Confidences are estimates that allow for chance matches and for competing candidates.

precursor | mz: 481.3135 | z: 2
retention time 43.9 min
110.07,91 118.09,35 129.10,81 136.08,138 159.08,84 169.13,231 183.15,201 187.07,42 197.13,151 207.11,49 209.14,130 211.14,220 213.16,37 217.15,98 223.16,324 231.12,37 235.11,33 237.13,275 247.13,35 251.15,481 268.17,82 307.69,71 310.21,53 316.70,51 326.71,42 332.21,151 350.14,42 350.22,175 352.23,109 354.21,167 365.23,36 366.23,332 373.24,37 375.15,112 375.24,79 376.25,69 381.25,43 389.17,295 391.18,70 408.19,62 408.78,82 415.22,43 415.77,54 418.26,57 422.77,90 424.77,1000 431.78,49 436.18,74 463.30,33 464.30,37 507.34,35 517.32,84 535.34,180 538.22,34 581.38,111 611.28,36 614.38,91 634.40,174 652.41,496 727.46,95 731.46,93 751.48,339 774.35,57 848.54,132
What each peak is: 118.09 [y1 +V], 217.15 [y2 +V], 354.21 [y3 +H], 581.38 [y5 +VK], 652.41 [y6 +A], 326.71 [y6++], 751.48 [y7 +V], 376.25 [y7++], 848.54 [y8 +P], 424.77 [y8++], 211.14 [b2 +LP], 310.21 [b3 +V], 381.25 [b4 +A], 373.24 [b7++ +VKH], 422.77 [b8++ +V], 464.30 [y4-H2O], 727.46 [b7-H2O], 183.15 [a2], 268.17 [internal-PVA], 365.23 [internal-VKH], 110.07 [H immonium]
Potential peptides:
- LPVAVKHVV 99%
PTMs: none
Monoisotopic mass: 960.6120 Da
Precursor error: +0.4 ppm
Explained intensity: 42%
Bond coverage: 7 of 8
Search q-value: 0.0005
Residues the ladder does not order: V5-K6

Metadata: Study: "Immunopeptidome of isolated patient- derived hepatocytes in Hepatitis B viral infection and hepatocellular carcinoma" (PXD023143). Species: Homo sapiens. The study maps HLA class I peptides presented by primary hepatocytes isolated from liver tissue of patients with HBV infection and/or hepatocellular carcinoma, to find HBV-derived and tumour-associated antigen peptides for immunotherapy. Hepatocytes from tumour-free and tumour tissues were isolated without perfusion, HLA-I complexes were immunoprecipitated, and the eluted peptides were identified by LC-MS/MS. Sample details: extract: HLA-I bound peptides (immunoprecipitation). Digestion enzyme: none used. Run on Orbitrap Fusion Lumos, fragmented with HCD.